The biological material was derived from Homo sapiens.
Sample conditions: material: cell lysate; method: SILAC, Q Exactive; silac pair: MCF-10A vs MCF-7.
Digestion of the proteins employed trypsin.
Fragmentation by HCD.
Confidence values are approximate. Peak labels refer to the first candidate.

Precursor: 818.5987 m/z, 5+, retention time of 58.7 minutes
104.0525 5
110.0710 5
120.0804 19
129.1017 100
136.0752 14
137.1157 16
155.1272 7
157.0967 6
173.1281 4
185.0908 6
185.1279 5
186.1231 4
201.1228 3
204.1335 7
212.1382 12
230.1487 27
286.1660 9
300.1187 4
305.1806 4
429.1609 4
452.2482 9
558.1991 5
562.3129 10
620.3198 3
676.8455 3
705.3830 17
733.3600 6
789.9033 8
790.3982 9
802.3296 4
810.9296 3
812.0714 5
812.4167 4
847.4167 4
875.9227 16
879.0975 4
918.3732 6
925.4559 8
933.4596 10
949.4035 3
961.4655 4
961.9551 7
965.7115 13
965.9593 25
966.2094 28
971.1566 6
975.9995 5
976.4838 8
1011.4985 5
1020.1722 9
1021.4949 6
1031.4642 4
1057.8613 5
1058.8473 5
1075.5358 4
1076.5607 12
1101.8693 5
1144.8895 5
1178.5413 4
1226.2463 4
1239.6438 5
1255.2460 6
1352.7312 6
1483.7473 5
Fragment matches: 104.0525: immonium M, 110.0710: immonium H, 120.0804: immonium F, 129.1017: y1-H2O, 136.0752: immonium Y, 186.1231: y2-H2O, 204.1335: y2, 212.1382: b2-H2O, 230.1487: b2, 300.1187: PSD internal, 305.1806: y3, 429.1609: PSDE internal, 452.2482: y4, 558.1991: PSDEE internal, 733.3600: y13^2, 789.9033: y14^2, 790.3982: y14^2 13C, 847.4167: y15^2, 875.9227: y16^2, 879.0975: y24^3, 918.3732: b8, 925.4559: y17^2, 933.4596: y25^3, 961.4655: b16-H2O^2, 961.9551: b16-NH3^2, 971.1566: y26^3, 975.9995: y18^2, 1011.4985: y19^2, 1020.1722: y27^3, 1031.4642: b9, 1057.8613: y28^3, 1075.5358: y20^2, 1178.5413: b10
Rank 1: TKPSDEEMLFIYGHYKQATVGDINTERPGMLDFTGK
Assignment confidence: 90%
Close rivals: none found
Explained intensity: 59% | Cleavages seen: 17 of 35 | Protein match: Acyl-CoA-binding protein (DBI, P07108) | Location: 18-53 | Organism: Homo sapiens | Order taken from the database: T1-K2, P3-M8, G13-K16, N24-D32, G35-K36